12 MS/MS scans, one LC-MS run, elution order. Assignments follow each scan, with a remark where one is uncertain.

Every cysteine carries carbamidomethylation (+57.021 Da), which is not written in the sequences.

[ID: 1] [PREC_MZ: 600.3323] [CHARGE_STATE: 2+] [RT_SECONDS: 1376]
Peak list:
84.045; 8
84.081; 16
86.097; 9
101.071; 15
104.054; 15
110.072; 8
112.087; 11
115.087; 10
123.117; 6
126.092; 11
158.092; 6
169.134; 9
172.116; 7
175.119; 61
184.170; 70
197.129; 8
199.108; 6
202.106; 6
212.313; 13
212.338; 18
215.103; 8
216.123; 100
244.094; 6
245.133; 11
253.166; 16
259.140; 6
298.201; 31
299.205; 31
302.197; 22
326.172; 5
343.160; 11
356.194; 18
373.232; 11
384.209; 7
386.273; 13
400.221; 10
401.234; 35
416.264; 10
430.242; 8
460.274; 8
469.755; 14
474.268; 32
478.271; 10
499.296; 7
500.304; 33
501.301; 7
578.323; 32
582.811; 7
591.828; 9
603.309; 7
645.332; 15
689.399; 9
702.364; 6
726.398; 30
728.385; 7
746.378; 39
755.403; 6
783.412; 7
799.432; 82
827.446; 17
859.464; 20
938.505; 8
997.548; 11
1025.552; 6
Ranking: unassigned

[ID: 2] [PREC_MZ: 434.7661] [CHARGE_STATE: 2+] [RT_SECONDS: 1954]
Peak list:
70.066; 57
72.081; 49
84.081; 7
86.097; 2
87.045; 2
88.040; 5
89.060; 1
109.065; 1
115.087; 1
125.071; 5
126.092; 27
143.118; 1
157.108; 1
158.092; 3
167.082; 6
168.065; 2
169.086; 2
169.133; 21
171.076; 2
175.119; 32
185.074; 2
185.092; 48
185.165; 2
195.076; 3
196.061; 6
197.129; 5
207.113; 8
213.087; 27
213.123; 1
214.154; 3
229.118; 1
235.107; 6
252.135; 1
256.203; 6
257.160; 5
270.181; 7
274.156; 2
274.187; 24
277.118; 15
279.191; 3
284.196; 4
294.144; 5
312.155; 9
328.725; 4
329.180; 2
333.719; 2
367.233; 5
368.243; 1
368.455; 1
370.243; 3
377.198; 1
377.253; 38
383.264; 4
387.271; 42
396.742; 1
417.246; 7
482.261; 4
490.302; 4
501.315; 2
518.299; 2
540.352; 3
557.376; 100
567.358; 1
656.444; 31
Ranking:
  DPVK[Acetyl]IVR: 95%
Peak annotations: 70.066 immonium P, 72.081 immonium V, 86.097 immonium L/I, 88.040 a1, 126.092 immonium K(ac)-NH3, 143.118 immonium K(ac), 157.108 y1-H2O, 158.092 y1-NH3, 169.133 int PV-CO, 175.119 y1, 185.092 a2, 195.076 b2-H2O, 197.129 int PV, 213.087 b2, 256.203 int K[Acetyl]I-CO, 257.160 y2-NH3, 270.181 int VK[Acetyl], 274.187 y2, 279.191 y4(2+), 284.196 int K[Acetyl]I, 294.144 b3-H2O, 312.155 b3, 328.725 y5(2+), 367.233 int PVK[Acetyl], 370.243 y3-NH3, 377.253 y6(2+), 383.264 int VK[Acetyl]I, 387.271 y3, 482.261 b4, 540.352 y4-NH3, 557.376 y4, 656.444 y5

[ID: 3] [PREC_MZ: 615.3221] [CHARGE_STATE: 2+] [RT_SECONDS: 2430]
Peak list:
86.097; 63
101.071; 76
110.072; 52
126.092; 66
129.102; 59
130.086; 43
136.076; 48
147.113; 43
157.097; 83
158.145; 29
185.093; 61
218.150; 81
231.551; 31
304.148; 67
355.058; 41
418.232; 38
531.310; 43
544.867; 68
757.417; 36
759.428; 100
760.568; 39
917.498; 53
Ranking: unassigned

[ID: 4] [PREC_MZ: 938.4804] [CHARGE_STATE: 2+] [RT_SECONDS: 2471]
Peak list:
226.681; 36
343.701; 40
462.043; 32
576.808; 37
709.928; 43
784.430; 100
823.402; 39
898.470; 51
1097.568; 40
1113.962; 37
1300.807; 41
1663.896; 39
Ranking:
  VIPEDGPAAQNPENVK[Acetyl]R: 60%
  another sequence or form: 40%
Peak annotations: 784.430 y6, 823.402 y15-H2O(2+), 898.470 y7, 1097.568 y9

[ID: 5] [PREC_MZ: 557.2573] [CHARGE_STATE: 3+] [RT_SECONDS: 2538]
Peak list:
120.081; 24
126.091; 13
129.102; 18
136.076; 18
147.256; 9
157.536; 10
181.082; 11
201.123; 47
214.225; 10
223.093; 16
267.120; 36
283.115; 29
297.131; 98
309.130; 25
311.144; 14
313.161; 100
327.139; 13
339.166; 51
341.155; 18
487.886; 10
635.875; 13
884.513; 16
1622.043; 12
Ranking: no reliable match

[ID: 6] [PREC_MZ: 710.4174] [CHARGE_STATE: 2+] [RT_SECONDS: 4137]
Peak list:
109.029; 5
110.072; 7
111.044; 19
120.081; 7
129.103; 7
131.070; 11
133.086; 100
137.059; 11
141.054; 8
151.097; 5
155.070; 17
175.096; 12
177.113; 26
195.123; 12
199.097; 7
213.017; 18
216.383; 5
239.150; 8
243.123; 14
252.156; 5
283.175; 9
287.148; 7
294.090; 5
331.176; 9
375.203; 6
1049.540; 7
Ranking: unassigned

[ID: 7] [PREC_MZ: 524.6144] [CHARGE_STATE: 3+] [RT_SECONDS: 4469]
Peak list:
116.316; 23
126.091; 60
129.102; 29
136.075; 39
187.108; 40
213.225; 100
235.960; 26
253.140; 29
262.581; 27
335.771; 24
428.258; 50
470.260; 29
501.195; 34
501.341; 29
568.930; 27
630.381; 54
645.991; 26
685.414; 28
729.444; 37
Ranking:
  DEQQISAAVEK[Acetyl]AIK: 85%
  another sequence or form: 15%
Peak annotations: 126.091 immonium K(ac)-NH3, 129.102 y1-H2O, 470.260 int AVEK[Acetyl], 501.195 b4, 501.341 y4, 630.381 y5, 729.444 y6

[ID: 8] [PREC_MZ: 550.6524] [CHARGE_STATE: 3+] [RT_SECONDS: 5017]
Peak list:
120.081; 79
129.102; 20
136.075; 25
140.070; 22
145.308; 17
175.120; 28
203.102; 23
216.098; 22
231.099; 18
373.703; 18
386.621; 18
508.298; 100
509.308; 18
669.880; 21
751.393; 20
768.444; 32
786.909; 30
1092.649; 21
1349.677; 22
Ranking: unknown

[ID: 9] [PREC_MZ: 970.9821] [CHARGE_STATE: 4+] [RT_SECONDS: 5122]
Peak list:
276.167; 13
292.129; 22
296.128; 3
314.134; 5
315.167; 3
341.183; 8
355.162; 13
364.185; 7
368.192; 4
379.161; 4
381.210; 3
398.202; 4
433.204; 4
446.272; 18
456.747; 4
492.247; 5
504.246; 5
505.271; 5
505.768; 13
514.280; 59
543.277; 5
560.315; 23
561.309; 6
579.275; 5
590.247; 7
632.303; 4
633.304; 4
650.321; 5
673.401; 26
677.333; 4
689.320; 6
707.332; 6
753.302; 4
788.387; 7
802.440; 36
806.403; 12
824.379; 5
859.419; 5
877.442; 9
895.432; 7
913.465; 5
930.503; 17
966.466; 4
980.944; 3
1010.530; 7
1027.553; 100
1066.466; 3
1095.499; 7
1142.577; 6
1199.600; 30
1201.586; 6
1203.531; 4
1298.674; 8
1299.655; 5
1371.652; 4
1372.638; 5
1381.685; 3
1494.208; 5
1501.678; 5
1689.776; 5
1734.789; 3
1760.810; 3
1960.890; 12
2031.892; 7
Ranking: no confident match

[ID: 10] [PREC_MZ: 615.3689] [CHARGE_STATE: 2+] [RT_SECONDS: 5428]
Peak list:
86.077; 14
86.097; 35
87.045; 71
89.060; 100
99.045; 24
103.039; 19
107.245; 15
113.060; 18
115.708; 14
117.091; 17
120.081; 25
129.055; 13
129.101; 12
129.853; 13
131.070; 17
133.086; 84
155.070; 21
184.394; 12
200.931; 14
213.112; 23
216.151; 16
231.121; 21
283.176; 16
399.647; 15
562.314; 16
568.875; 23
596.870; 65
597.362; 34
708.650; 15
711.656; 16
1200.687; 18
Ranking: unidentified

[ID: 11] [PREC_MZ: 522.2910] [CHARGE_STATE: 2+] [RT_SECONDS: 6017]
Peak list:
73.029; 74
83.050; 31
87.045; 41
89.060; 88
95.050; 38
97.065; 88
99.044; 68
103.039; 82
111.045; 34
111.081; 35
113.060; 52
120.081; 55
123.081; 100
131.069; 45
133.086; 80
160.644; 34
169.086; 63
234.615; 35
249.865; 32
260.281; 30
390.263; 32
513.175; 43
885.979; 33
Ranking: none found

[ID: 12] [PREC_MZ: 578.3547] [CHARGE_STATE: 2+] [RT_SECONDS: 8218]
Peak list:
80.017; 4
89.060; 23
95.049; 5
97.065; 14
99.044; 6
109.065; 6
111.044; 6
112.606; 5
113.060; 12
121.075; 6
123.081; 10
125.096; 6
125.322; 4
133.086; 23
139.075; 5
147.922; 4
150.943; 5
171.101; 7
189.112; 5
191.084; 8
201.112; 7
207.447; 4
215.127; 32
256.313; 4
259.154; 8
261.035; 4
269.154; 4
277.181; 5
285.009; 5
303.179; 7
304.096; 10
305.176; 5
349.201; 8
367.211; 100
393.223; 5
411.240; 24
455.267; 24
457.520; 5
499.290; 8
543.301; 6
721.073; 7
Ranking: unknown

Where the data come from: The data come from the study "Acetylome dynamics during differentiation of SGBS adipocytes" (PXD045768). This sample is of Homo sapiens origin. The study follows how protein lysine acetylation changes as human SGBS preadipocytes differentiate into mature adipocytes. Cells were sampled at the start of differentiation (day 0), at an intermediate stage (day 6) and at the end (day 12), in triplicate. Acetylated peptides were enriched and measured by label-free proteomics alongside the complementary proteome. Sample details: strain: SGBS; material: differentiating adipocytes (cells); treatment: adipogenic differentiation; extract: acetyl-lysine immunoaffinity enriched peptides. Proteolysis was carried out with trypsin. Mass spectrometer: Q Exactive HF.